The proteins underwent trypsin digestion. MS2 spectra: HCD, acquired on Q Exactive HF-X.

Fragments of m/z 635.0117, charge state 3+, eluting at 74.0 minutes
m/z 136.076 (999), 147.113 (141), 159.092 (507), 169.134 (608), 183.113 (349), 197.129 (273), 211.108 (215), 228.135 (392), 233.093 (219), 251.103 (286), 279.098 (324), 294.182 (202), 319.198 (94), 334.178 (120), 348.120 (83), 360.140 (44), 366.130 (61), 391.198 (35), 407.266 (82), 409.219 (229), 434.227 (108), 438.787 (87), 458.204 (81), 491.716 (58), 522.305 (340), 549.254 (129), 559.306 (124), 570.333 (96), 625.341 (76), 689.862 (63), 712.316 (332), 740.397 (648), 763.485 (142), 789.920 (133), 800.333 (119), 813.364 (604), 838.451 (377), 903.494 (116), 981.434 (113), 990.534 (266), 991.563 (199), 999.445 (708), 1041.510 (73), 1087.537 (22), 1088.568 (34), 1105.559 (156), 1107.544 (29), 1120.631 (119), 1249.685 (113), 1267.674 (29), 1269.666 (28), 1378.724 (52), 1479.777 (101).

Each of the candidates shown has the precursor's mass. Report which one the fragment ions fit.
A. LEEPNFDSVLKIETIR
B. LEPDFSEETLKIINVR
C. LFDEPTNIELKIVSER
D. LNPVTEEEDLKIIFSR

D - LNPVTEEEDLKIIFSR.

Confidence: high
Assignments: 409.219 y3 | 522.305 y4 | 763.485 y6 | 438.787 y7^2+ | 1120.631 y9 | 1249.685 y10 | 625.341 y10^2+ | 1378.724 y11 | 689.862 y11^2+ | 1479.777 y12 | 740.397 y12^2+ | 789.920 y13^2+ | 838.451 y14^2+ | 559.306 y14^3+ | 228.135 b2 | 211.108 b2-NH3 | 360.140 TEE internal
Likely also present: YDSYGLYIFK (2+, m/z 634.81): 147.113 y1 | 279.098 b2 | 294.182 y2 | 366.130 b3 | 407.266 y3 | 570.333 y4 | 903.494 y7 | 990.534 y8 | 1105.559 y9